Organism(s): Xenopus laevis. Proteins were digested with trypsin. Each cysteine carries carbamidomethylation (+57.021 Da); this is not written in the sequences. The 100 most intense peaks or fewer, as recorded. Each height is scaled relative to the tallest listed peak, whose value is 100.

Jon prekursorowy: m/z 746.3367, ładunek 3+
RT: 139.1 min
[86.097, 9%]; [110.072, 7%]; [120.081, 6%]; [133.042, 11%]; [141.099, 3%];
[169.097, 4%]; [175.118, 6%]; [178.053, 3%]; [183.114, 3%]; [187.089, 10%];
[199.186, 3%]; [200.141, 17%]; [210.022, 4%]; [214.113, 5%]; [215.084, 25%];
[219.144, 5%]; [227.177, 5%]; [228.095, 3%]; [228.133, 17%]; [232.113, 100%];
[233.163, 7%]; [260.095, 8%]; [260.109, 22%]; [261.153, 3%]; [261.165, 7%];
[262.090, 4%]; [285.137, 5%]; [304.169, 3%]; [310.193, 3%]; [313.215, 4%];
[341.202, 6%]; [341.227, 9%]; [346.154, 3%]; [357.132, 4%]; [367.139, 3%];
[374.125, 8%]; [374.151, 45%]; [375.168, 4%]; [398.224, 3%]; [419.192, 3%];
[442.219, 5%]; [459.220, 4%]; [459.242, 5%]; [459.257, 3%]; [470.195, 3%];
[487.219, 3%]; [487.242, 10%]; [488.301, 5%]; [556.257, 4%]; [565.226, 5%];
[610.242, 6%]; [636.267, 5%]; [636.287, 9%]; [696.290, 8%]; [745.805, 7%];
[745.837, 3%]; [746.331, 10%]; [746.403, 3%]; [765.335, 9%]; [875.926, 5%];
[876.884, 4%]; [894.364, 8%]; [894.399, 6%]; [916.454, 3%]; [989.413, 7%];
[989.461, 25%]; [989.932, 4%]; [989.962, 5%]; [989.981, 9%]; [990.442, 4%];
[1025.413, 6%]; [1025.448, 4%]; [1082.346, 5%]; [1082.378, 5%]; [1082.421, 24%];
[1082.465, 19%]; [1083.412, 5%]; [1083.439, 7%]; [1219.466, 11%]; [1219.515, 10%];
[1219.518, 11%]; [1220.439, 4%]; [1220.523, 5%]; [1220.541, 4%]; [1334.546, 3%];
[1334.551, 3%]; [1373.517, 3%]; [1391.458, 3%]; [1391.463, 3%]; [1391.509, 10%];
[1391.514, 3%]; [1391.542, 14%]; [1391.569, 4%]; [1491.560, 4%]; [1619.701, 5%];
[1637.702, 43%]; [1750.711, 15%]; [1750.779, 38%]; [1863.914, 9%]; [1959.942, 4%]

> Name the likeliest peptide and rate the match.
- CVNIIFVGDHGMEEATCER, 0.99

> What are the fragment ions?
mz,ion
232.113,a2
374.151,b3
1637.702,y14
1750.779,y15
989.461,y17^2
1082.421,y9
260.109,b2
200.141,NI-CO internal
228.133,NI internal
1391.542,y12
1219.466,y10
133.042,a1
746.331,prec^3
487.242,b4
765.335,y6
341.227,NII internal
86.097,imm(L/I)
1863.914,y16
894.364,y7
696.290,y12^2
261.165,IF internal
233.163,IF-CO internal
110.072,imm(H)
1083.439,y9 13C
175.118,y1
120.081,imm(F)
610.242,y10^2
1025.413,y8
1619.701,y14-H2O
1083.412,y9 13C
565.226,y4
989.962,y17^2 13C
227.177,II internal
636.267,y5
459.242,a4
1959.942,y17-H2O
262.090,TC internal
357.132,b3-NH3
1334.546,y11
346.154,a3
367.139,GDHG internal
199.186,II-CO internal
304.169,y2
1373.517,y12-H2O
419.192,FVGD internal
470.195,b4-NH3

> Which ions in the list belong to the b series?
b2, b3 and b4.

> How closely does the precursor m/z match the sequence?
Calculation gives m/z 746.3310, hence an error of +7.7 ppm.